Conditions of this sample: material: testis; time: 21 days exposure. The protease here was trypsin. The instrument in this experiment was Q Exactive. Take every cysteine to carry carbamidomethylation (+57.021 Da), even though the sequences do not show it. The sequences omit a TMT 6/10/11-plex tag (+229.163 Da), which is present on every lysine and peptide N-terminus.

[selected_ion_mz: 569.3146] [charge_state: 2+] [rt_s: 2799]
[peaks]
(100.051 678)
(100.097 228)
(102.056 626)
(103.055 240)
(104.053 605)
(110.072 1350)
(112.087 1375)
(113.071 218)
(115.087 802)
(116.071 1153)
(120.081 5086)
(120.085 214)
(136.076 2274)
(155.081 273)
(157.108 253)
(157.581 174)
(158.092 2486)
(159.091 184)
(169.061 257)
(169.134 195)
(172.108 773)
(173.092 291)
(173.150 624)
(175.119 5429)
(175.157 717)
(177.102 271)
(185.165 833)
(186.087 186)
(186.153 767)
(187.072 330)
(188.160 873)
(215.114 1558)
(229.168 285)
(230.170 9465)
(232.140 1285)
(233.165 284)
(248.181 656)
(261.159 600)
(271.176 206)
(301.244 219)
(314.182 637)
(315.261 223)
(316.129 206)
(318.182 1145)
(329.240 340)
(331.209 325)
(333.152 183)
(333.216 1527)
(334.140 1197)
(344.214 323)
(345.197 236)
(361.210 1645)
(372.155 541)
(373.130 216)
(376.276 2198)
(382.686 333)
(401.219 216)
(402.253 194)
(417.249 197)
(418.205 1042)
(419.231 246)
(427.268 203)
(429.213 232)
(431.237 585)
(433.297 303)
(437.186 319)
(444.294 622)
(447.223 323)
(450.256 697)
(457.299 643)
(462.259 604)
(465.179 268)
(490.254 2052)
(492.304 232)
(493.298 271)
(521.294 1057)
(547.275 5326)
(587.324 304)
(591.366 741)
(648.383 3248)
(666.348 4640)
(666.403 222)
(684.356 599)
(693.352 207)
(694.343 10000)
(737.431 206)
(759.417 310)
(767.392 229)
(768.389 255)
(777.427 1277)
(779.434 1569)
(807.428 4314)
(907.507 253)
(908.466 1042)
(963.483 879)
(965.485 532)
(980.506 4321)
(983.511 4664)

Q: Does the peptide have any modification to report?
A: No, there is none to report.

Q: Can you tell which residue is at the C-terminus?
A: R, arginine.

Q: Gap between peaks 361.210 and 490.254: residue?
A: The observed gap, 129.044, agrees with the residue mass of glutamate (E), 129.043.

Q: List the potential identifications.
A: MEGFLVGR [99%]

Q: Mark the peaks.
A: 175.119 -> y1; 232.140 -> y2; 331.209 -> y3; 444.294 -> y4; 591.366 -> y5; 648.383 -> y6; 777.427 -> y7; 361.210 -> b1; 490.254 -> b2; 547.275 -> b3; 694.343 -> b4; 807.428 -> b5; 157.108 -> y1-H2O; 158.092 -> y1-NH3; 215.114 -> y2-NH3; 314.182 -> y3-NH3; 427.268 -> y4-NH3; 759.417 -> y7-H2O; 333.216 -> a1; 462.259 -> a2; 666.348 -> a4; 779.434 -> a5; 169.061 -> int. EG-H2O; 187.072 -> int. EG; 233.165 -> int. FL-CO; 261.159 -> int. FL; 316.129 -> int. EGF-H2O; 318.182 -> int. GFL; 334.140 -> int. EGF; 417.249 -> int. GFLV; 447.223 -> int. EGFL; 102.056 -> imm E; 104.053 -> imm M; 112.087 -> imm R-NH3; 120.081 -> imm F; 230.170 -> whole tag

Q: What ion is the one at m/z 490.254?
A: The annotation at m/z 490.254 is b2, which stands for the first 2 residues (ME), charge 1+.

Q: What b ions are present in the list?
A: b1, b2, b3, b4 and b5.

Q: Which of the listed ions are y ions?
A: y1, y2, y3, y4, y5, y6 and y7.